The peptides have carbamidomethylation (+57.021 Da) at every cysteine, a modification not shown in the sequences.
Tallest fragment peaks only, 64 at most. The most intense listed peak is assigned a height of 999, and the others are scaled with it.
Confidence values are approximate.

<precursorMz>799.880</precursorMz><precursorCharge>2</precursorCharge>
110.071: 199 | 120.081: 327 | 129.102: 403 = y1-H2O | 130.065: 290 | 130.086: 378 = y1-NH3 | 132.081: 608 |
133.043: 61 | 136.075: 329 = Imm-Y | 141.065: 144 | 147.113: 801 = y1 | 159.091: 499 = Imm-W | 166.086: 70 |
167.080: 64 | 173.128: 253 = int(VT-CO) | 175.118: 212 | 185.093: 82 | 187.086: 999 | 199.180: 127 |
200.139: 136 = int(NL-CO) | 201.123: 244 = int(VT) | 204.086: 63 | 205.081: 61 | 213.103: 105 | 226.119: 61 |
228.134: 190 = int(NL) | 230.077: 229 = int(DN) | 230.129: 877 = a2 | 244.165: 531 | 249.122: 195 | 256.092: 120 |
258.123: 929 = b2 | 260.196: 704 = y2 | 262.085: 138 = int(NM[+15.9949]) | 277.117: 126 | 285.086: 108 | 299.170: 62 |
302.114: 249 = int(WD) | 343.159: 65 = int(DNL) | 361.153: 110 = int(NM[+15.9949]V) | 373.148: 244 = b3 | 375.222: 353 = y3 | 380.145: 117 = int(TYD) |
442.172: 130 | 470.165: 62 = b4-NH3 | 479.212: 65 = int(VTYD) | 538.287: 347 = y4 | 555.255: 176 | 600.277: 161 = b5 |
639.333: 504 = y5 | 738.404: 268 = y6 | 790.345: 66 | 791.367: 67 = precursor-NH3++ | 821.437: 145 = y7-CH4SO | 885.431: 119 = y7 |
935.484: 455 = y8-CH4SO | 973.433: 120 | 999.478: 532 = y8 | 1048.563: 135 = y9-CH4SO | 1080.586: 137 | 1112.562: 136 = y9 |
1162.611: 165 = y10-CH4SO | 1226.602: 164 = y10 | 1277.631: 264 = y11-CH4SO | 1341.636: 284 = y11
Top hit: AWDNLNM[+15.9949]VTYDIK (confident, 99%)
Theoretical neutral mass: 1597.7446 Da; Measured neutral mass: 1597.745 Da; Order not fixed by the main ion series: A1-W2

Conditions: The sample is from Homo sapiens. Fragmentation was carried out by HCD.